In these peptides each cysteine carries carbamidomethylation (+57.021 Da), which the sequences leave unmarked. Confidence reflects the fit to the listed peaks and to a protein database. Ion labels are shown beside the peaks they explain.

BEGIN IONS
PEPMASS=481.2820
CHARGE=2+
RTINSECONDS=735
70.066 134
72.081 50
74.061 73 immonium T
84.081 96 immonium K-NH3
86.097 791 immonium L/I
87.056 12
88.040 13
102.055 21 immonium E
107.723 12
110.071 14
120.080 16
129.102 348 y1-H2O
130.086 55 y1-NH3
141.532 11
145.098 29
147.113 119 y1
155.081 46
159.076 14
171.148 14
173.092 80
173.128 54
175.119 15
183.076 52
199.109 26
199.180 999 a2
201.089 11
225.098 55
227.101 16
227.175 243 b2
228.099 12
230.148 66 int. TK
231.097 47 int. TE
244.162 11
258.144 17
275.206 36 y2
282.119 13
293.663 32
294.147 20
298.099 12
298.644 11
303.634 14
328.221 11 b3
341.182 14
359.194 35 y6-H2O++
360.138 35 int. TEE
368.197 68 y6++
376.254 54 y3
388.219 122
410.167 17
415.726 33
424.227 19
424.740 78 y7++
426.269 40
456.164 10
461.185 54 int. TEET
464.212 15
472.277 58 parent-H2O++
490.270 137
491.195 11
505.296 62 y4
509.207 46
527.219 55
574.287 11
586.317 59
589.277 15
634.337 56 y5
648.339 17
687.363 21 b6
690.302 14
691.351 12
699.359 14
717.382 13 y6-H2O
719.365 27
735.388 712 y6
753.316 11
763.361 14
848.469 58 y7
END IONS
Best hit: LLTEETKK (0.99)
Molecular formula: C42H76N10O15
Precursor error: +0.3 ppm
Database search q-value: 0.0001

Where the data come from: The peptides result from digestion with trypsin.